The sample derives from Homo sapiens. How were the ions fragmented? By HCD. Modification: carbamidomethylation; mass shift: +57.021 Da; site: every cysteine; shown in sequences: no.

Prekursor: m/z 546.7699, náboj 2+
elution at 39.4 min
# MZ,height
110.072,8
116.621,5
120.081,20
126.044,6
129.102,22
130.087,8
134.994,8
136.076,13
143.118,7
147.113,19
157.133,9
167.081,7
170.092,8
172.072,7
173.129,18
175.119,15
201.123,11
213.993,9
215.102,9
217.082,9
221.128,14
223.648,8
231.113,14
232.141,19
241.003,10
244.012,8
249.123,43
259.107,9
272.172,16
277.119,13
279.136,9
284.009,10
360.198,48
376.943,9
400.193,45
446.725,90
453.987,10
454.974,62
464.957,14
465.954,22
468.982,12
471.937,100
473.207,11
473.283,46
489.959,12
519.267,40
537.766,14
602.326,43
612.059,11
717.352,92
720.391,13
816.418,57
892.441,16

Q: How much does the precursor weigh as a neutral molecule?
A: Mass (neutral) 1091.525 Da, computed as (m/z − 1.00728) × 2.

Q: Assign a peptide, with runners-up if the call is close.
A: EFVDEIQGR
Match confidence: confident

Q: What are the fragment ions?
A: Imm-F = 120.081, y1 = 175.119, int VD = 215.102, y2 = 232.141, a2 = 249.123, b2-H2O = 259.107, b2 = 277.119, y3 = 360.198, b4-H2O = 473.207, y4 = 473.283, p-H2O++ = 537.766, y5 = 602.326, y6 = 717.352, y7 = 816.418

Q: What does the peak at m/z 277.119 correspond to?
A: You are looking at b2 at m/z 277.119, which corresponds to the first 2 residues (EF), charge 1+.

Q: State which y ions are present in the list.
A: y1, y2, y3, y4, y5, y6 and y7.